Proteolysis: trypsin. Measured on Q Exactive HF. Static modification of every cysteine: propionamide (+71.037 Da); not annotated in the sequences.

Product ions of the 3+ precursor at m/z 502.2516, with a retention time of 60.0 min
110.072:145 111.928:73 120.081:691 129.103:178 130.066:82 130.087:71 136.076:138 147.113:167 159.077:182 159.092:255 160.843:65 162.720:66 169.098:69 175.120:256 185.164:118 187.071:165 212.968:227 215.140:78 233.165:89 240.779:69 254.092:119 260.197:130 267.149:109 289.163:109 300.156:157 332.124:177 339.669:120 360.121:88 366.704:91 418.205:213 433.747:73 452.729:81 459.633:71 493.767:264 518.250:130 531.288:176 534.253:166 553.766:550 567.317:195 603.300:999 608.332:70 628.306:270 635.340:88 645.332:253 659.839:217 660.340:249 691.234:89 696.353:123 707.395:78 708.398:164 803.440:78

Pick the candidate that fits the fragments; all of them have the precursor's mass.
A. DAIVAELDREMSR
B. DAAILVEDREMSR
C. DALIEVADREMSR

Option A. Looking at matched b and y ions, we get 8 for A, 4 for B and 6 for C.

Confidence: very high
Interpreted peaks: 159.08 (a(2)); 175.12 (y(1)); 187.07 (b(2)); 300.16 (b(3)); 339.67 (y(5)²⁺); 518.25 (y(8)²⁺); 553.77 (y(9)²⁺); 603.30 (y(10)²⁺); 659.84 (y(11)²⁺); 660.34 (y(11)²⁺+i)